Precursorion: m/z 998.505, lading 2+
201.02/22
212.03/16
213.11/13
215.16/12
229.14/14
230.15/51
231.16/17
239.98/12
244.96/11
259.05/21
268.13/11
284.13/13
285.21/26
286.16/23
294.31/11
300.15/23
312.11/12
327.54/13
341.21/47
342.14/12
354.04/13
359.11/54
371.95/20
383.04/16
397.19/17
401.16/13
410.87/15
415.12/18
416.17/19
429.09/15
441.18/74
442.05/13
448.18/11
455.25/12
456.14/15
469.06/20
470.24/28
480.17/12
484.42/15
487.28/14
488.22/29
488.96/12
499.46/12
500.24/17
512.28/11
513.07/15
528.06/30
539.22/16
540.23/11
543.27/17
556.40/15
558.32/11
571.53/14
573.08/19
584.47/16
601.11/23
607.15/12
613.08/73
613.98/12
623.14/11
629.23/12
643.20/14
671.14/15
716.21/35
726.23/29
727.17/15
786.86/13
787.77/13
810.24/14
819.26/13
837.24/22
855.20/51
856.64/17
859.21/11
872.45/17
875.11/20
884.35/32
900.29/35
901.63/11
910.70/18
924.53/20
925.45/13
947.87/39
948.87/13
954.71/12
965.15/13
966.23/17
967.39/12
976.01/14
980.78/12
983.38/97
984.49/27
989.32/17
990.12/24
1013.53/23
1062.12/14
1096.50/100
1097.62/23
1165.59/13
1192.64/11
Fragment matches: 285.21: y2; 441.18: y3; 613.08: y5; 726.23: y6; 855.20: y7; 983.38: y8; 1096.50: y9; 884.35: y15++; 947.87: y16++; 230.15: b2; 359.11: b3; 488.22: b4; 601.11: b5; 716.21: b6; 900.29: b8; 1013.53: b9; 212.03: b2-H2O; 341.21: b3-H2O; 470.24: b4-H2O; 442.05: y3 M+1; 613.98: y5 M+1; 727.17: y6 M+1; 984.49: y8 M+1; 1097.62: y9 M+1
Peptide candidates: {"TKEEIDALIQELGDRHE": "confident"}
Calculated monoisotopic mass: 1994.9909 Da; Intensity explained: 46%; Bonds covered: 13 of 16; Source protein: Probable glycine dehydrogenase (decarboxylating) subunit 1 (gcvPA, P54376); Position in protein: 432-448; Protein's organism: Bacillus subtilis; Order taken from the database: A7-L8, G13-D14, H16-E17

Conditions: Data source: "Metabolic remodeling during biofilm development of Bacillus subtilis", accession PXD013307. Derived from Bacillus subtilis subsp. subtilis NCIB 3610 = ATCC 6051 = DSM 10. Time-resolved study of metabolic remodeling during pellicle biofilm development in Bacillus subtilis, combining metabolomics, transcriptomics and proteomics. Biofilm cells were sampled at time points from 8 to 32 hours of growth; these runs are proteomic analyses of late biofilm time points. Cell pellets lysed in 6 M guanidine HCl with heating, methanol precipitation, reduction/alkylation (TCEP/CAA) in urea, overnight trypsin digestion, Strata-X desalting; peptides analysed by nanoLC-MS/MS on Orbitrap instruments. Sample details: strain: NCIB 3610; material: pellicle biofilm cells; time: 32 h. Peptides were produced with trypsin as the protease. Peptide fragmentation: HCD. Fragments were measured at unit resolution, so match them within 0.5 m/z.